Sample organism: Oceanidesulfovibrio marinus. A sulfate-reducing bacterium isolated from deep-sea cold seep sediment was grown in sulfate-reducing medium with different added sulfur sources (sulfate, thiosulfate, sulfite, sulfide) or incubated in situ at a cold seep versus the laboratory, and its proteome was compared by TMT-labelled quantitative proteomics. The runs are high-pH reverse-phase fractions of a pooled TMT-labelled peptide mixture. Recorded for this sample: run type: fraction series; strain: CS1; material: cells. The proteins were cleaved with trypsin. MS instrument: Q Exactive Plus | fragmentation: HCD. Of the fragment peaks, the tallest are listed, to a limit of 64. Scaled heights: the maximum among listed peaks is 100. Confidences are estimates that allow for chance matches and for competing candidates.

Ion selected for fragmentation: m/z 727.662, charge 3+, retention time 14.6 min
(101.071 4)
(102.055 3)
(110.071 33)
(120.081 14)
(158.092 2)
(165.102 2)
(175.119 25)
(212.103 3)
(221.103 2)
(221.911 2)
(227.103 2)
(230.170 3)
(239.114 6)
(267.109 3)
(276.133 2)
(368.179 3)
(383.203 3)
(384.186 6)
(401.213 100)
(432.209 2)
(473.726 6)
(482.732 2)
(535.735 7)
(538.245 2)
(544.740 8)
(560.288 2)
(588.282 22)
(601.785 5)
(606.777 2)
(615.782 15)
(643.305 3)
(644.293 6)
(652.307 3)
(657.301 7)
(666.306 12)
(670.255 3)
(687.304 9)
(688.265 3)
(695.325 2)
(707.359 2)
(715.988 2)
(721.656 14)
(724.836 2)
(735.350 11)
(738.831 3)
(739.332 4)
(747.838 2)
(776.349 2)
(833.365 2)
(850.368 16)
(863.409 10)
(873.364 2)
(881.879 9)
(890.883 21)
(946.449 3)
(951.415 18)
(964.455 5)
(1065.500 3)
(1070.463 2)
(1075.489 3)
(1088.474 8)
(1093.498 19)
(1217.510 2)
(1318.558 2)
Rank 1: (tmt)-GDGEFQTEHTYGNDPER (confidence 99%)
Molecular formula: C89[13C]4H134N25[15N]O35 | Calculated mass: 2179.9609 Da | Intensity explained: 90% | Order taken from the database: G1-E4, P15-E16
Peak identities:
- 175.12: y1
- 401.21: y3
- 687.30: y6
- 850.37: y7
- 951.42: y8
- 1088.47: y9
- 544.74: y9(2+)
- 1217.51: y10
- 1318.56: y11
- 588.28: b4
- 735.35: b5
- 863.41: b6
- 964.46: b7
- 1093.50: b8
- 615.78: b9(2+)
- 666.31: b10(2+)
- 747.84: b11(2+)
- 776.35: b12(2+)
- 833.37: b13(2+)
- 890.88: b14(2+)
- 158.09: y1-17
- 383.20: y3-18
- 384.19: y3-17
- 1070.46: y9-18
- 535.74: y9-18(2+)
- 946.45: b7-18
- 1075.49: b8-18
- 606.78: b9-18(2+)
- 657.30: b10-18(2+)
- 738.83: b11-18(2+)
- 881.88: b14-18(2+)
- 560.29: a4
- 707.36: a5
- 1065.50: a8
- 721.66: parent-18(3+)
- 221.10: internal HT-18
- 227.10: internal PE
- 239.11: internal HT
- 267.11: internal EH
- 276.13: internal FQ
- 101.07: imm Q
- 102.06: imm E
- 110.07: imm H
- 120.08: imm F
- 230.17: cleaved tag
- 739.33: b11-18(2+) isotope